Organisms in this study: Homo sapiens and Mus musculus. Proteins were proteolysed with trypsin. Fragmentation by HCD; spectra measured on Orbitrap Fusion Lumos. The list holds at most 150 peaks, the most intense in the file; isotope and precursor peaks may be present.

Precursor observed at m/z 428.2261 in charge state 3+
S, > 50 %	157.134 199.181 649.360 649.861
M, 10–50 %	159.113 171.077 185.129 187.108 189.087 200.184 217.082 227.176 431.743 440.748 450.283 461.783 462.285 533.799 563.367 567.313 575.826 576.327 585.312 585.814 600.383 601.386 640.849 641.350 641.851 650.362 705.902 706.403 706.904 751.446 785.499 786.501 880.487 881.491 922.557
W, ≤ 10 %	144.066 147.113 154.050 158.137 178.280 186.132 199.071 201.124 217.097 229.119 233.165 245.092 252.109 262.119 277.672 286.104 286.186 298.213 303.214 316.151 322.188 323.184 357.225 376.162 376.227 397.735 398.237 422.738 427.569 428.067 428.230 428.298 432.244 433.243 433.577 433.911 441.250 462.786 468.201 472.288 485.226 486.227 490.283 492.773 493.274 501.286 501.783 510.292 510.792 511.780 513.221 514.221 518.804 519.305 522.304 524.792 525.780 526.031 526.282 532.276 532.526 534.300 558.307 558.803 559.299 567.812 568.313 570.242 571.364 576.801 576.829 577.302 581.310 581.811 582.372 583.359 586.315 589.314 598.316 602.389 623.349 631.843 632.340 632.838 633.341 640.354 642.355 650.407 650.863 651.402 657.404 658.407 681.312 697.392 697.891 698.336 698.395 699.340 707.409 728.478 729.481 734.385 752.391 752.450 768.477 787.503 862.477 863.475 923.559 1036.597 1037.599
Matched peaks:
147.113: y1
189.087: a2
199.071: b2-18
217.082: b2
286.104: b3-18
286.186: y2-17
303.214: y2
316.151: int(ESV)
376.227: y6^2
428.230: precursor^3
431.743: y7-18^2
432.244: y7-18^2 iso1
440.748: y7^2
441.250: y7^2 iso1
450.283: y3
490.283: y8^2
524.792: y9-18^2
533.799: y9^2
534.300: y9^2 iso1
563.367: y4
589.314: y10-18^2
598.316: y10^2
751.446: y6
752.450: y6 iso1
862.477: y7-18
863.475: y7-18 iso1
880.487: y7
881.491: y7 iso1
ID: SESVETSLFRK - 99%
Elemental formula: C55H91N15O20; Mass error: -0.0 ppm; Share of listed intensity explained: 20%; Bonds covered: 9 of 10; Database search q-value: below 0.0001; Neutral mass: 1281.656 Da; Order not fixed by the main ion series: T6-S7
Probably mixed in: AILIFNNHGKPRLSK, charge 4, m/z 427.76; its peaks: b2 185.129, b3 298.213, y5 600.383, y6 728.478, y7 785.499, y8 922.557, y9 1036.597